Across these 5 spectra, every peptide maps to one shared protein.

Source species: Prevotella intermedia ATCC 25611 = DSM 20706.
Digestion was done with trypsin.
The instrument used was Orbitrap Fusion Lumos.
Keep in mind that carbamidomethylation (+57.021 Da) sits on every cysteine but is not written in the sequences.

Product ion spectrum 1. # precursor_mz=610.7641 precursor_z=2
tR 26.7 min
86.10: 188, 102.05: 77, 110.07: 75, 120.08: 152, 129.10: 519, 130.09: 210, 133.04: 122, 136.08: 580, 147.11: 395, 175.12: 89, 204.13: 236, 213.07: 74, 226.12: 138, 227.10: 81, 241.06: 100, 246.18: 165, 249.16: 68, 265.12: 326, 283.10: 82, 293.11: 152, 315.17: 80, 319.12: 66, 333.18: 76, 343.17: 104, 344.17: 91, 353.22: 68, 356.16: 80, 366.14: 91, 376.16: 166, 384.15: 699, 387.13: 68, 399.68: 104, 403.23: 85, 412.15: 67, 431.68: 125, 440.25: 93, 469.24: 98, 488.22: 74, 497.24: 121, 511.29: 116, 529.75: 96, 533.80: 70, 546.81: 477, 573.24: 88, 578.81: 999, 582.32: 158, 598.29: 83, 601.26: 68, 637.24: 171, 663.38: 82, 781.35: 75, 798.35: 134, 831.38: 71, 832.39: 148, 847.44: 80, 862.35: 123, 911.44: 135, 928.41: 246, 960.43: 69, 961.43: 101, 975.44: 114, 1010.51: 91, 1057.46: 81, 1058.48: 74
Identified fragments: 147.11 is y1 +K | 781.35 is y6 | 928.41 is y7 +F | 1057.46 is y8 +E | 293.11 is b2 +YE | 129.10 is y1-H2O | 130.09 is y1-NH3 | 265.12 is a2 | 102.05 is imm(E) | 120.08 is imm(F) | 136.08 is imm(Y)
Peptide candidates:
1) YEFNNNYEK 99%
Probably co-isolated: CPESFTYEGK/2 at m/z 609.26, with 204.13 is y2 | 333.18 is y3 | 387.13 is b3 | 831.38 is y7 | 960.43 is y8

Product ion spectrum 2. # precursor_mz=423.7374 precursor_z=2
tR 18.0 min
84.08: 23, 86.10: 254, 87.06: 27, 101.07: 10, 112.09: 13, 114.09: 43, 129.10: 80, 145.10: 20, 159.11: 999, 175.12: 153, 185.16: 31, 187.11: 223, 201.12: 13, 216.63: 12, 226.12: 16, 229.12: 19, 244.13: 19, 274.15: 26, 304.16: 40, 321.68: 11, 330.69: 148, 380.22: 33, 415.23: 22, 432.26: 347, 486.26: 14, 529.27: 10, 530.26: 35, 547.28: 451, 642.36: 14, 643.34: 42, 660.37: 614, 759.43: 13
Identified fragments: 175.12 is y1 +R | 304.16 is y2 +E | 432.26 is y3 +K | 547.28 is y4 +D | 274.15 is y4++ | 660.37 is y5 +I | 330.69 is y5++ | 759.43 is y6 +V | 380.22 is y6++ | 187.11 is b2 +SV | 529.27 is y4-H2O | 530.26 is y4-NH3 | 642.36 is y5-H2O | 643.34 is y5-NH3 | 321.68 is y5-H2O++ | 159.11 is a2 | 201.12 is internal ID-CO | 229.12 is internal ID | 244.13 is internal DK | 486.26 is internal IDKE | 84.08 is imm(K-NH3) | 86.10 is imm(L/I) | 112.09 is imm(R-NH3)
Peptide candidates:
1) SVIDKER 99%

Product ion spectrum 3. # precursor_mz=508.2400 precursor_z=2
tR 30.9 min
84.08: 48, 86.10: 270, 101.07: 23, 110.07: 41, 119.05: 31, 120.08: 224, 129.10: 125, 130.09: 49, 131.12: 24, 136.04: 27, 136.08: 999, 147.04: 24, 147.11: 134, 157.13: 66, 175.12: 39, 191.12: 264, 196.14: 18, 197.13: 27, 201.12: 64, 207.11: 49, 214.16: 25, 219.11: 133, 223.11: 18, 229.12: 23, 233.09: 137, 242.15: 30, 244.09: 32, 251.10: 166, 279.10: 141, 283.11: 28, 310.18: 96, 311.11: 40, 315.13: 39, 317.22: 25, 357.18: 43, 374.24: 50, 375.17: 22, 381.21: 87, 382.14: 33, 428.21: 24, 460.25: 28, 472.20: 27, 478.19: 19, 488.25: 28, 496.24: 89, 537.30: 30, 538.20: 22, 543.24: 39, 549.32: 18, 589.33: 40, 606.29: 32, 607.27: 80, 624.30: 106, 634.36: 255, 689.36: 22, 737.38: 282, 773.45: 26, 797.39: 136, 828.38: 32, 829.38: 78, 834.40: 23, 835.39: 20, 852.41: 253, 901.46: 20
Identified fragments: 147.11 is y1 +K | 310.18 is y2 +Y | 381.21 is y3 +A | 496.24 is y4 +D | 624.30 is y5 +Q | 737.38 is y6 +L | 852.41 is y7 +D | 279.10 is b2 +YD | 129.10 is y1-H2O | 130.09 is y1-NH3 | 606.29 is y5-H2O | 607.27 is y5-NH3 | 834.40 is y7-H2O | 835.39 is y7-NH3 | 251.10 is a2 | 201.12 is internal DL-CO | 214.16 is internal LQ-CO | 229.12 is internal DL | 242.15 is internal LQ | 244.09 is internal QD | 315.13 is internal QDA | 357.18 is internal DLQ | 428.21 is internal LQDA | 472.20 is internal DLQD | 478.19 is internal QDAY | 84.08 is imm(K-NH3) | 86.10 is imm(L/I) | 101.07 is imm(Q) | 136.08 is imm(Y)
Peptide candidates:
1) YDLQDAYK 99%

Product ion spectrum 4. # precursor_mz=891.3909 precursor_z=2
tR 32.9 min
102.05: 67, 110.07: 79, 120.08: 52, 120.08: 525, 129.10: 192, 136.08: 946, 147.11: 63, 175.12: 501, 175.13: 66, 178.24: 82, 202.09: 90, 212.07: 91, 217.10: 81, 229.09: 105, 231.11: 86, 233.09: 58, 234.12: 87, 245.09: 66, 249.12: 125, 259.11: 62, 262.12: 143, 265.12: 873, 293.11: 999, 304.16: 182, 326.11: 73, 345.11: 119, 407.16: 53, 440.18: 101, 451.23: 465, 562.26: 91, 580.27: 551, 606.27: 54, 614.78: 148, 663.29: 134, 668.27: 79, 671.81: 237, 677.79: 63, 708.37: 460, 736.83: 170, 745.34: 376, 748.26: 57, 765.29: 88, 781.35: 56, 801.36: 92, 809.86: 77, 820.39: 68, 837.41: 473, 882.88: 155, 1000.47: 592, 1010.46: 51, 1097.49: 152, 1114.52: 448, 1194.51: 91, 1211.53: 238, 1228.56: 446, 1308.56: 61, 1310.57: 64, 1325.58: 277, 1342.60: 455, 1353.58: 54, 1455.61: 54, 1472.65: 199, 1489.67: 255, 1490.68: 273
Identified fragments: 175.12 is y1 +R | 304.16 is y2 +E | 451.23 is y3 +F | 580.27 is y4 +E | 708.37 is y5 +K | 837.41 is y6 +E | 1000.47 is y7 +Y | 1114.52 is y8 +N | 1228.56 is y9 +N | 614.78 is y9++ | 1342.60 is y10 +N | 671.81 is y10++ | 1489.67 is y11 +F | 745.34 is y11++ | 809.86 is y12++ +E | 293.11 is b2 +YE | 440.18 is b3 +F | 668.27 is b5 +NN | 562.26 is y4-H2O | 820.39 is y6-NH3 | 1097.49 is y8-NH3 | 1211.53 is y9-NH3 | 606.27 is y9-NH3++ | 1325.58 is y10-NH3 | 663.29 is y10-NH3++ | 1472.65 is y11-NH3 | 736.83 is y11-NH3++ | 765.29 is b6-NH3 | 265.12 is a2 | 882.88 is precursor-NH3++ | 229.09 is internal NN | 234.12 is internal FN-CO | 262.12 is internal FN | 407.16 is internal NYE | 102.05 is imm(E) | 120.08 is imm(F) | 136.08 is imm(Y) | 1490.68 is y11 isotope
Peptide candidates:
1) YEFNNNYEKEFER 99%

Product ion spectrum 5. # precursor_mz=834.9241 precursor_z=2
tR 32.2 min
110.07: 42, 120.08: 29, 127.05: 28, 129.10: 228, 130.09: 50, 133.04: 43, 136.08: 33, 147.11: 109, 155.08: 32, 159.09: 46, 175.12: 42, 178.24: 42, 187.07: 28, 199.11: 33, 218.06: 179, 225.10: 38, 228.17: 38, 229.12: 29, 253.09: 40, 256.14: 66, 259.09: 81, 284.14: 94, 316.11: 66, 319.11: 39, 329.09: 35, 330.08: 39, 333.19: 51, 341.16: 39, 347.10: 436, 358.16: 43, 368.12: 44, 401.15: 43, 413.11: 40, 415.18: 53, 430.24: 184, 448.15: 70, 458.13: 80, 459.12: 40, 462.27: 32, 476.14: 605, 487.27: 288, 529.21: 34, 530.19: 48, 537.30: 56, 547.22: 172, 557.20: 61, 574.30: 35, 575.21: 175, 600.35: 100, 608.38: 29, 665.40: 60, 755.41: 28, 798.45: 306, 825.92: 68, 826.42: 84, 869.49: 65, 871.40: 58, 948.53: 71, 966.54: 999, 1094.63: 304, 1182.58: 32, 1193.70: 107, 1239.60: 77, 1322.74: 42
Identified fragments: 147.11 is y1 +K | 333.19 is y2 +W | 430.24 is y3 +P | 487.27 is y4 +G | 600.35 is y5 +L | 798.45 is y7 +PT | 869.49 is y8 +A | 966.54 is y9 +P | 1094.63 is y10 +K | 1193.70 is y11 +V | 1322.74 is y12 +E | 218.06 is b2 +CG | 347.10 is b3 +E | 476.14 is b4 +E | 575.21 is b5 +V | 871.40 is b8 +KPA | 1182.58 is b11 +PTL | 1239.60 is b12 +G | 129.10 is y1-H2O | 130.09 is y1-NH3 | 948.53 is y9-H2O | 329.09 is b3-H2O | 458.13 is b4-H2O | 557.20 is b5-H2O | 133.04 is a1 | 319.11 is a3 | 448.15 is a4 | 547.22 is a5 | 825.92 is precursor-H2O++ | 826.42 is precursor-NH3++ | 155.08 is internal GP | 187.07 is internal GE | 199.11 is internal PT | 228.17 is internal VK | 229.12 is internal EV | 256.14 is internal PW-CO | 259.09 is internal EE | 284.14 is internal PW | 316.11 is internal GEE | 341.16 is internal GPW | 358.16 is internal EEV | 415.18 is internal GEEV | 537.30 is internal PAPTLG | 159.09 is imm(W)
Peptide candidates:
1) CGEEVKPAPTLGPWK 99%

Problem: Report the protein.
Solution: CTP synthase (pyrG, A0A2A6EDT4).

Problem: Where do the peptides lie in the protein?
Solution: SVIDKER (99-105), CGEEVKPAPTLGPWK (266-280), YDLQDAYK (301-308), YEFNNNYEK (464-472), YEFNNNYEKEFER (464-476).

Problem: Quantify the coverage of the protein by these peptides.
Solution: 43 of 535 residues (8%).